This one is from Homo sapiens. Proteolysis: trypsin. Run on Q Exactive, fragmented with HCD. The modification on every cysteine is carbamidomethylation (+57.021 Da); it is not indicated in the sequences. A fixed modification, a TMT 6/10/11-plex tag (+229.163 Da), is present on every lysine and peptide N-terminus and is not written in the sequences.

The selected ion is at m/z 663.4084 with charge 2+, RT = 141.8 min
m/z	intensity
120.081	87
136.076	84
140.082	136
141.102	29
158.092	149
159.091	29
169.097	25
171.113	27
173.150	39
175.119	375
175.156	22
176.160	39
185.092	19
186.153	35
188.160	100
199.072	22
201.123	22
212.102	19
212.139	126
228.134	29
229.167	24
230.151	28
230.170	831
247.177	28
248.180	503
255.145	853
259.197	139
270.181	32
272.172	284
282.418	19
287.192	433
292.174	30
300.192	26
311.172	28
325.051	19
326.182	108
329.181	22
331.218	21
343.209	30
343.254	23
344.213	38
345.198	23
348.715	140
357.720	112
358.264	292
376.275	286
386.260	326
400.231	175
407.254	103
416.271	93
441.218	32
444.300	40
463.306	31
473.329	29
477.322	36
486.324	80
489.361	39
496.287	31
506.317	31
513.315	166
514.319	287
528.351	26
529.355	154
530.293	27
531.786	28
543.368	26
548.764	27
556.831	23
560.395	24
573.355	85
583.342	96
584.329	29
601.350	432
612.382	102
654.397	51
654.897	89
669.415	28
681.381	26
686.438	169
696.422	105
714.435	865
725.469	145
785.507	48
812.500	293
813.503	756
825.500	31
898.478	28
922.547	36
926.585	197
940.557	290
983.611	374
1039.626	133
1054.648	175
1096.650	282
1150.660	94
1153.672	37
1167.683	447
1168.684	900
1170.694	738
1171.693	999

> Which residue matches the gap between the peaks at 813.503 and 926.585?
Gap: 113.082 | Match: leucine or isoleucine (L/I) | Residue mass: 113.084

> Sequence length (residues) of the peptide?
A total of 11 residues.

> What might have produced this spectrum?
GVQSLVLGAPR
Reliability: secure, 99%
Runners-up: none close

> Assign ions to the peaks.
b5 714.435, y2-NH3 255.145, whole tag 230.170, b6 813.503, b1 287.192, b4 601.350, y1 175.119, b8 983.611, b2 386.260, y8 812.500, a2 358.264, y9 940.557, b3 514.319, y2 272.172, b7 926.585, y4 400.231, b9 1054.648, a5 686.438, y5 513.315, y1-NH3 158.092, y7 725.469, a1 259.197, y10 1039.626, y3-NH3 326.182, b5-H2O 696.422, y6 612.382, b4-H2O 583.342, precursor-NH3²⁺ 654.897, a4 573.355, a3 486.324, precursor-H2O²⁺ 654.397, a6 785.507, y9-H2O 922.547, VLG internal 270.181, y5-NH3 496.287, y3 343.209, b4-NH3 584.329, AP-CO internal 141.102, VQ internal 228.134, QSL-H2O internal 311.172, LG internal 171.113, SLV internal 300.192, AP internal 169.097, SL internal 201.123, QSL internal 329.181

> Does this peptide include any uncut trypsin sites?
No missed cleavages.

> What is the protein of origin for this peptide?
Integrin alpha-X (ITGAX, P20702), residues 416 to 426.

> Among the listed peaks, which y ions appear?
y1, y2, y3, y4, y5, y6, y7, y8, y9 and y10.

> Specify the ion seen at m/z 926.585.
m/z 926.585 is assigned as b7, that is, the first 7 residues (GVQSLVL), charge 1+.